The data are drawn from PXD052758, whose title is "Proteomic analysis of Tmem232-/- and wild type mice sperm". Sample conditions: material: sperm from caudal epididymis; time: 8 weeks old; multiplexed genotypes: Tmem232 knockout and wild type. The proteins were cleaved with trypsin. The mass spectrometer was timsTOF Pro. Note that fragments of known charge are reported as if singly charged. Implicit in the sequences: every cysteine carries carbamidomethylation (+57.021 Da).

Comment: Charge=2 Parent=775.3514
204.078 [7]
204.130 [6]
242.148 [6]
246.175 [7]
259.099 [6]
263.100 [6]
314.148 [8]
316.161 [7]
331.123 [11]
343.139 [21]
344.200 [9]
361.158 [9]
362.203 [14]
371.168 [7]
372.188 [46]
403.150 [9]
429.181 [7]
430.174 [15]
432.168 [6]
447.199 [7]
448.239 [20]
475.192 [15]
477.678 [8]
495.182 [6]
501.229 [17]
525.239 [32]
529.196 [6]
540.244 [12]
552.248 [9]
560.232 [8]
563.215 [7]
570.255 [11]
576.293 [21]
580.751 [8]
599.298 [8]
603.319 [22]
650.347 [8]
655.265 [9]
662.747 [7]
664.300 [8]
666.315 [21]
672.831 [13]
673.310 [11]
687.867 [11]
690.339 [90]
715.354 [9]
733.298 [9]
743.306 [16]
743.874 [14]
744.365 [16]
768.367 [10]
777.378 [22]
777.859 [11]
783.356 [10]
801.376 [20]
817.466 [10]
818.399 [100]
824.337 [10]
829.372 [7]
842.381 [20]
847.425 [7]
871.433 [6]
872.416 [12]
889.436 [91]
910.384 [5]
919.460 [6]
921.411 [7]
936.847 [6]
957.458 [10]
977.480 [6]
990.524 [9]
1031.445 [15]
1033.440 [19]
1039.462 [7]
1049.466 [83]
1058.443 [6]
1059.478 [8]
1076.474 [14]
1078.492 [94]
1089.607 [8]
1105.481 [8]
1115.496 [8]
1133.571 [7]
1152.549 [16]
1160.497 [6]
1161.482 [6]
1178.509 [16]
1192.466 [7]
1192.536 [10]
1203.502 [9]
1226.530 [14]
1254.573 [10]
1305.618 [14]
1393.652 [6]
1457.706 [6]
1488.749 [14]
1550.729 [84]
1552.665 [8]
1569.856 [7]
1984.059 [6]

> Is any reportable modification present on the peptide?
Yes, the peptide bears cyclisation to pyroglutamate on the N-terminus.

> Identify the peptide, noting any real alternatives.
(pyro)-QFLECAQNQSDVK - 99%

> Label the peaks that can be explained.
internal-AQN (314.148), internal-QSD (331.123), a_3 (344.200), internal-QNQ (371.168), b_3 (372.188), y_4 (448.239), b_4 (501.229), y_9²⁺ (525.239), y_5 (576.293), y_10-H2O²⁺ (580.751), y_6-NH3 (673.310), y_6 (690.339), y_7-NH3 (801.376), y_7 (818.399), y_8-H2O (871.433), y_8-NH3 (872.416), y_8 (889.436), y_9 (1049.466), y_10-H2O (1160.497), y_10-NH3 (1161.482), y_10 (1178.509)

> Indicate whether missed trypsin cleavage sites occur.
No site was missed.

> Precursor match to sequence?
Taking 775.3512 as the calculated m/z, the error equals +0.3 ppm.